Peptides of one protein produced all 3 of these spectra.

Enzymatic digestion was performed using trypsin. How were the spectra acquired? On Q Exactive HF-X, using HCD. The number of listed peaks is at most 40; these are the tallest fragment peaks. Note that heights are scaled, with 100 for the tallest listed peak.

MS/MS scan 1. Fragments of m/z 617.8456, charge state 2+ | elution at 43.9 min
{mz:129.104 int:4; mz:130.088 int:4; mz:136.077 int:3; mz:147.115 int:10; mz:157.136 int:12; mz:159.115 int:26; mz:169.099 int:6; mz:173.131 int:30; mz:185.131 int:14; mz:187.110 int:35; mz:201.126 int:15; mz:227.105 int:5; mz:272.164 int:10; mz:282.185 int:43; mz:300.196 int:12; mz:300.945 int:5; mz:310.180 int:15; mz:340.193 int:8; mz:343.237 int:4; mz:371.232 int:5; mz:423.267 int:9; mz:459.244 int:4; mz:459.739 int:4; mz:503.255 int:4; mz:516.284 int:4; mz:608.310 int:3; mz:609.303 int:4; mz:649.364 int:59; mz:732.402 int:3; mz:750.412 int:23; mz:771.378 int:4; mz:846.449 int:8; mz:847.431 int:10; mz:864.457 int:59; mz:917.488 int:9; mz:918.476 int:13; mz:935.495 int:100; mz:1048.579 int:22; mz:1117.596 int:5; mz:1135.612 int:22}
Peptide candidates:
* VSIANTPELYK (0.99)
Ion assignments: [(147.12, "y(1)"), (310.18, "y(2)"), (423.27, "y(3)"), (649.36, "y(5)"), (750.41, "y(6)"), (864.46, "y(7)"), (935.50, "y(8)"), (1048.58, "y(9)"), (1135.61, "y(10)"), (187.11, "b(2)"), (300.20, "b(3)"), (371.23, "b(4)"), (129.10, "y(1)-18"), (130.09, "y(1)-17"), (732.40, "y(6)-18"), (846.45, "y(7)-18"), (847.43, "y(7)-17"), (917.49, "y(8)-18"), (918.48, "y(8)-17"), (459.24, "y(8)-18(2+)"), (459.74, "y(8)-17(2+)"), (516.28, "y(9)-17(2+)"), (1117.60, "y(10)-18"), (169.10, "b(2)-18"), (282.19, "b(3)-18"), (159.12, "a(2)"), (343.24, "a(4)"), (157.14, "int. IA-28"), (173.13, "int. SI-28"), (185.13, "int. IA"), (201.13, "int. SI"), (227.11, "int. PE"), (272.16, "int. SIA"), (340.19, "int. PEL"), (503.26, "int. PELY"), (136.08, "imm(Y)")]

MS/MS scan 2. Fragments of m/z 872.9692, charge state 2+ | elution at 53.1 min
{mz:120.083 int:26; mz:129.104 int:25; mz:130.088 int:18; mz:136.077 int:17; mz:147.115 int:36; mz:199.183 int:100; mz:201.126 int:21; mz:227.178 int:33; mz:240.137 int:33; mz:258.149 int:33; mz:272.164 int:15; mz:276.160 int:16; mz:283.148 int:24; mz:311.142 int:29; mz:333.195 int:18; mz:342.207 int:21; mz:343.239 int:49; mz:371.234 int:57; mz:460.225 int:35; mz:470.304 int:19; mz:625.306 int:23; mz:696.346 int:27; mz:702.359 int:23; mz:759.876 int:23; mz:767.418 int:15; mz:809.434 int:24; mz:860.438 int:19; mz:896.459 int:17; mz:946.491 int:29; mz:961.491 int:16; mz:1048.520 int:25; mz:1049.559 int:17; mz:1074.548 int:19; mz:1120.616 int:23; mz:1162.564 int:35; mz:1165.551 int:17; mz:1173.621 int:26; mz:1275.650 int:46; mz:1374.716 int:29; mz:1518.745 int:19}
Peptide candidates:
* VTGIVLNSTGLNQDWK (0.90)
Ion assignments: [(147.12, "y(1)"), (333.20, "y(2)"), (860.44, "y(7)"), (961.49, "y(8)"), (1048.52, "y(9)"), (1162.56, "y(10)"), (1275.65, "y(11)"), (1374.72, "y(12)"), (201.13, "b(2)"), (258.15, "b(3)"), (371.23, "b(4)"), (470.30, "b(5)"), (129.10, "y(1)-18"), (130.09, "y(1)-17"), (240.14, "b(3)-18"), (343.24, "a(4)"), (272.16, "int. TGI")]

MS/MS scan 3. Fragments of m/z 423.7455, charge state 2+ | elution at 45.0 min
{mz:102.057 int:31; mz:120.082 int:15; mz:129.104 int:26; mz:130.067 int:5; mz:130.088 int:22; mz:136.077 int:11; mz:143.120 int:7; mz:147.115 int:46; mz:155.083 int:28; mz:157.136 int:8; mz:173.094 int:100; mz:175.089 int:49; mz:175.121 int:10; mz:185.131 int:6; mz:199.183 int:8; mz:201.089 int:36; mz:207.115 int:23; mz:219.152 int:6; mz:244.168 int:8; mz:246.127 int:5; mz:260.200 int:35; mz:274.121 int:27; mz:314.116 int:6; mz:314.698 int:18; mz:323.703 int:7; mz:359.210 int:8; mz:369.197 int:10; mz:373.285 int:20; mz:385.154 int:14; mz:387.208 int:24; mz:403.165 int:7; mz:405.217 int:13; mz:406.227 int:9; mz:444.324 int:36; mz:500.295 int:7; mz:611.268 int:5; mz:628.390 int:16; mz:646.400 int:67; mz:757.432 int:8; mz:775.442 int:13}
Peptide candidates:
* MAEAALLK (0.85)
Ion assignments: [(147.12, "y(1)"), (260.20, "y(2)"), (373.29, "y(3)"), (444.32, "y(4)"), (403.17, "b(4)"), (129.10, "y(1)-18"), (130.09, "y(1)-17"), (385.15, "b(4)-18"), (102.06, "imm(E)")]

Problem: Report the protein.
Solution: Peptide ABC transporter substrate-binding protein (KIJ07_01280, A0ABS7V131, Leuconostoc gelidum).

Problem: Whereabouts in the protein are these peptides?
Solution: VSIANTPELYK (267-277), MAEAALLK (498-505), VTGIVLNSTGLNQDWK (525-540).

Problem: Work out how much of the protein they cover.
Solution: 35 of 545 residues (6%).